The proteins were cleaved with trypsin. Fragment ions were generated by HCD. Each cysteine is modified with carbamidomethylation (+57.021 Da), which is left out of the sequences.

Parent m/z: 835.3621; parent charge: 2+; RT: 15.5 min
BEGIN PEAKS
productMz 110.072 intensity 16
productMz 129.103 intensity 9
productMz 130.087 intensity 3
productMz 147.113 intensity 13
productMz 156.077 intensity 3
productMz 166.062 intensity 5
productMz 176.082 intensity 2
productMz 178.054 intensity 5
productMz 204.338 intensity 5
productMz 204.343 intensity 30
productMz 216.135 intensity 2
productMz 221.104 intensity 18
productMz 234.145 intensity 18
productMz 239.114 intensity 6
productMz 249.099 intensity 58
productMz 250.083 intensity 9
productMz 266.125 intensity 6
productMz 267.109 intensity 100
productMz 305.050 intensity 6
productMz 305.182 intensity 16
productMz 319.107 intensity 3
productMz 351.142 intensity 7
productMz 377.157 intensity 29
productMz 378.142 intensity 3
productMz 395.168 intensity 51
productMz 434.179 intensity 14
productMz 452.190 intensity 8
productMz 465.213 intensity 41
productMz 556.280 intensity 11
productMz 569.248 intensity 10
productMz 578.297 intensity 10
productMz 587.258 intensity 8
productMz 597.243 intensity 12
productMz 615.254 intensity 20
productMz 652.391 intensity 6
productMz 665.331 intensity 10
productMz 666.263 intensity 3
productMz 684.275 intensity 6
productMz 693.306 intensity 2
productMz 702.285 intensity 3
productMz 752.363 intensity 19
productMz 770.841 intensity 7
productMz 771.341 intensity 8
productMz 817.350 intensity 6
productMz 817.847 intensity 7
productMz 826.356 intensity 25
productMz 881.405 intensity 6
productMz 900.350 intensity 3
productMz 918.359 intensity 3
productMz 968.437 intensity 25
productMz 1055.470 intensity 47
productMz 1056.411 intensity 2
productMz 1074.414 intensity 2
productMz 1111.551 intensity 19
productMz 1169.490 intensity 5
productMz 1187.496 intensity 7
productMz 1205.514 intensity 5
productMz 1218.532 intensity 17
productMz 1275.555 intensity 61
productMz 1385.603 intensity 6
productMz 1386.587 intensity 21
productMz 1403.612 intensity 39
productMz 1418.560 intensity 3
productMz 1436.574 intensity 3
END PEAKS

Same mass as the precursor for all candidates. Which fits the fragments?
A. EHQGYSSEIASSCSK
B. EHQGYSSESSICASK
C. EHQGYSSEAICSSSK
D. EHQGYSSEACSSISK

The answer is B, EHQGYSSESSICASK.

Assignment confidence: very high, 99%
Marked peaks: b2 (267.109), y12 (1275.555), b2-H2O (249.099), b3 (395.168), y10 (1055.470), y4 (465.213), y13 (1403.612), b3-H2O (377.157), precursor-H2O^2 (826.356), y9 (968.437), y13-NH3 (1386.587), b5 (615.254), y7 (752.363), y2 (234.145), y11 (1218.532), y3 (305.182), imm H (110.072), b4-H2O (434.179), y1 (147.113), b5-H2O (597.243), y6 (665.331), y5 (578.297), y1-H2O (129.103), b4 (452.190), a5 (587.258), y14^2 isotope (771.341), y14^2 (770.841), b11-H2O (1187.496), a2 (239.114), b6-H2O (684.275), y8 (881.405), y13-H2O (1385.603), int(HQ) (266.125), b11 (1205.514), b3-NH3 (378.142), b8 (918.359), b8-H2O (900.350), y1-NH3 (130.087), b6 (702.285), int(CAS) (319.107), b13 (1436.574), b13-H2O (1418.560), b10-H2O (1074.414), y13-H2O^2 (693.306), y2-H2O (216.135)